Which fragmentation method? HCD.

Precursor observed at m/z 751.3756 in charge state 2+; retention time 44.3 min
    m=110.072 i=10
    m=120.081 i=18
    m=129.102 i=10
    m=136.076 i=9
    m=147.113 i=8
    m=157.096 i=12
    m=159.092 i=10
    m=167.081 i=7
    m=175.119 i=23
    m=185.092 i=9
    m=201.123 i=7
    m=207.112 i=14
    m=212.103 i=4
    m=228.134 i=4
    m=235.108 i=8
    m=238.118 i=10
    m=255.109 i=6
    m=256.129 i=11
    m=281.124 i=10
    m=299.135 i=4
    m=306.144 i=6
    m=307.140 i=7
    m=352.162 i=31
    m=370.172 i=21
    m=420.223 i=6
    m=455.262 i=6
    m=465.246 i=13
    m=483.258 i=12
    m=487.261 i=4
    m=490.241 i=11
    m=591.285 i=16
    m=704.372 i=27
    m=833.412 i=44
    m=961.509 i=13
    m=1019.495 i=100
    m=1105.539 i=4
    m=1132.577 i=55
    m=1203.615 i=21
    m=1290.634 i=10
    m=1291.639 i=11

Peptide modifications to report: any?
Modifications to report: none.

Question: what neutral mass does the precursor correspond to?
Subtract 1.00728 from the m/z and multiply the result by 2: 1500.737 Da.

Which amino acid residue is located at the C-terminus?
R, that is, arginine.

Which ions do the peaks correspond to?
175.12 = y1 +R, 490.24 = y3 +WE, 591.29 = y4 +T, 704.37 = y5 +I, 833.41 = y6 +E, 1019.50 = y7 +W, 1132.58 = y8 +L, 1203.62 = y9 +A, 212.10 = b3 +GGP, 299.14 = b4 +S, 370.17 = b5 +A, 483.26 = b6 +L, 281.12 = b4-H2O, 352.16 = b5-H2O, 465.25 = b6-H2O, 455.26 = a6, 157.10 = PS-CO internal, 167.08 = PS-H2O internal, 185.09 = PS internal, 238.12 = PSA-H2O internal, 256.13 = PSA internal, 159.09 = immonium W

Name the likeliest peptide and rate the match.
GGPSALWEITWER
Conf.: 0.99

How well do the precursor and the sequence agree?
m/z calculated: 751.3753. Resulting error: +0.3 ppm.